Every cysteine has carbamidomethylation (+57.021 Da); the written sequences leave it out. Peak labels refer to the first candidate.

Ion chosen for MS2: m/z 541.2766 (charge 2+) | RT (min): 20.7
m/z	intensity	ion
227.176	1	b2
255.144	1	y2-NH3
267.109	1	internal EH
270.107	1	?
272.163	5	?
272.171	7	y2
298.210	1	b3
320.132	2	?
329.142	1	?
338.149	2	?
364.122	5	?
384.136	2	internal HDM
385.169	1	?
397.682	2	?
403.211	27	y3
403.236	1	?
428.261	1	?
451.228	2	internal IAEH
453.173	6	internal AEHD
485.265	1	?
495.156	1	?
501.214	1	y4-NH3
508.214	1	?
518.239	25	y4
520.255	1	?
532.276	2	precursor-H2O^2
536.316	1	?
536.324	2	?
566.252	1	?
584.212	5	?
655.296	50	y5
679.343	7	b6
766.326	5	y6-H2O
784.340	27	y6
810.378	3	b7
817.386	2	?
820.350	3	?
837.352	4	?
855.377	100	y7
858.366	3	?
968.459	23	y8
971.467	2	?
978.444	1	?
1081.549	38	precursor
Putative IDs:
1. LIAEHDMPR - 99%
Formula: C46H76N14O14S | Theoretical neutral mass: 1080.5386 Da | Error: +0.0 ppm | Share of listed intensity explained: 87% | Cleavages seen: 7 of 8 | Source protein: Myo-inositol catabolism protein IolB (iolB, A0A0H3C7W4) | Protein positions: 122-130 | Species: Caulobacter vibrioides | Measured neutral mass: 1080.539 Da

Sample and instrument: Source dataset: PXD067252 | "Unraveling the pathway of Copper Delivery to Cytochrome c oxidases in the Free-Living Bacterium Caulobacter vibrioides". organism=Caulobacter vibrioides NA1000. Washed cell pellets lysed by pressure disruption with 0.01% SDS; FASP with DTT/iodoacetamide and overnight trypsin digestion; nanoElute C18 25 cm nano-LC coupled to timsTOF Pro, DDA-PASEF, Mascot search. Experimental condition: strain: NA1000; material: whole cells. The digestion used trypsin. Instrument | timsTOF Pro.